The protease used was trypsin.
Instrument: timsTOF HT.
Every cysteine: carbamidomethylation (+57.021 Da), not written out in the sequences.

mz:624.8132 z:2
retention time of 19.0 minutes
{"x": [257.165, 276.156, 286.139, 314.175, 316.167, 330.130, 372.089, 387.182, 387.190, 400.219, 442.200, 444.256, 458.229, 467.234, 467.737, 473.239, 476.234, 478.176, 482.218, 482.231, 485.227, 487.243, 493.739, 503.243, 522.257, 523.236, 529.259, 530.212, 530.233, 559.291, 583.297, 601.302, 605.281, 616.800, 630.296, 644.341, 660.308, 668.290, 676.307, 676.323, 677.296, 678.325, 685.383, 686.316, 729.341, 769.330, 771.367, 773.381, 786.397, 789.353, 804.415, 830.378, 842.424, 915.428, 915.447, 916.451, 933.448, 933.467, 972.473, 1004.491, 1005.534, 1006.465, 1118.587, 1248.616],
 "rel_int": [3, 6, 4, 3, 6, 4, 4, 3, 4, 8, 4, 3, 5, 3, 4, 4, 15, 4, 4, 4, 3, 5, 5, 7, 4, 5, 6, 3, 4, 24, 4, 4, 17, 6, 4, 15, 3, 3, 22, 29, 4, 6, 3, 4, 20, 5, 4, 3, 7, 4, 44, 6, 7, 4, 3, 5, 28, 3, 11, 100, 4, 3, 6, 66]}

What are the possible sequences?
MLAEKAEAEQ(+0.98)K
How sure: 0.99
Not ruled out: none

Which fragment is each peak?
  276.156 y2
  316.167 b3
  330.130 int EAE
  387.190 b7++
  400.219 int AEKA
  458.229 y4-H2O
  467.234 y8++
  476.234 y4
  487.243 b9++
  493.739 y9-H2O++
  559.291 y10++
  605.281 y5
  644.341 b6
  676.307 y6
  773.381 b7
  786.397 y7-H2O
  804.415 y7
  915.447 y8-H2O
  933.448 y8
  1004.491 y9
  1248.616 p